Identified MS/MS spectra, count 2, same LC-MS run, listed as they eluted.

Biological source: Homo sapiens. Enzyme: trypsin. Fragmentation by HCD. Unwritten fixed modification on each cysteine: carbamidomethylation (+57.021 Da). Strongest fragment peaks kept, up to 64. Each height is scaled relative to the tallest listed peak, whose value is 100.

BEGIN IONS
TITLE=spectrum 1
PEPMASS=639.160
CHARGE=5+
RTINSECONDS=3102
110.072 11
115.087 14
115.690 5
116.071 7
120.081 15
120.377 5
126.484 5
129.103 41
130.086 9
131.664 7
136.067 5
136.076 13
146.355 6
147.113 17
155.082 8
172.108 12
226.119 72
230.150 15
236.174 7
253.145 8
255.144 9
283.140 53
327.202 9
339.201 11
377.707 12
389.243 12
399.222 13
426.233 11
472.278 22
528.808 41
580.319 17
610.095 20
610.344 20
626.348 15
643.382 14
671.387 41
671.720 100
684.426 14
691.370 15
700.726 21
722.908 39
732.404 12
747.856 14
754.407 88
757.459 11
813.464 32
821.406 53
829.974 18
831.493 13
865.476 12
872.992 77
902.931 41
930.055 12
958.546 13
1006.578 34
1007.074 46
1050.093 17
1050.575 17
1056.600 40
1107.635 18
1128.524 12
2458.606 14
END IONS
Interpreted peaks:
147.113: y1 +K
389.243: y3 +IE
684.426: y6 +PVV
831.493: y7 +F
1056.600: y9 +PQ
528.808: y9++
872.992: y15++
1006.578: y18++ +PGI
671.387: y18+++
1050.093: y19++ +S
230.150: b2 +TK
472.278: b4 +LE
626.348: b6 +PG
754.407: b7 +Q
377.707: b7++
426.233: b8++ +P
129.103: y1-H2O
130.086: y1-NH3
865.476: b17-H2O++
283.140: int PGQ
339.201: int PQL
110.072: H immonium
120.081: F immonium
671.720: y18+++ iso1
1007.074: y18++ iso1
Potential peptides:
- TKLEPGQPQLSPGISTIHLHPQFPVVIEK isolated at M+1 (probable, 90%)
Modified residues: none
Matched intensity: 55%
Measured neutral mass: 3190.764 Da (M+1 peak)

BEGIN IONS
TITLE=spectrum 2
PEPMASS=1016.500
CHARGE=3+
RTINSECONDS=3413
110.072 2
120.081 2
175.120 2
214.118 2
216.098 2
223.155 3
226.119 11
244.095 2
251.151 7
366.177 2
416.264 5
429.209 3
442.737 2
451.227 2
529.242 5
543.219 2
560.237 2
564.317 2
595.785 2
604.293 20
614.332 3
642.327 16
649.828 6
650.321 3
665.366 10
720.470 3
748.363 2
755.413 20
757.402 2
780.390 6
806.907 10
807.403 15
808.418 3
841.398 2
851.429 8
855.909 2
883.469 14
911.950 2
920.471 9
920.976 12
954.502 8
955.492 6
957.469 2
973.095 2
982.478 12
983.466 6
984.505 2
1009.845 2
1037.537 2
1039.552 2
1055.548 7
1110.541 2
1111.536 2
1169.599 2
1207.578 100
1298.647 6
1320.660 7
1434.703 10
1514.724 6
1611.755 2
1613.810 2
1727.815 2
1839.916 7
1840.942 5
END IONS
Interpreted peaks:
175.120: y1 +R
451.227: y3 +FE
226.119: y3++
564.317: y4 +L
665.366: y5 +T
780.390: y6 +D
851.429: y7 +A
982.478: y8 +M
1110.541: y9 +Q
1207.578: y10 +P
604.293: y10++
1320.660: y11 +I
1434.703: y12 +N
251.151: b2 +HL
366.177: b3 +D
529.242: b4 +Y
642.327: b5 +L
755.413: b6 +I
883.469: b7 +Q
954.502: b8 +A
1055.548: b9 +T
1169.599: b10 +N
1298.647: b11 +E
649.828: b11++
1514.724: b13 +TN[Deamidated]
1613.810: b14 +V
807.403: b14++
1727.815: b15 +N
1840.942: b16 +I
595.785: y10-NH3++
1037.537: b9-H2O
855.909: b15-NH3++
911.950: b16-H2O++
223.155: a2
614.332: a5
214.118: int VN
216.098: int TN
244.095: int NE
110.072: H immonium
120.081: F immonium
1111.536: y9 iso1
Potential peptides:
- HLDYLIQATNETN[Deamidated]VNIPQMADTLFER (probable, 95%)
Modified residues: deamidation on N13
Matched intensity: 79%
Measured neutral mass: 3046.478 Da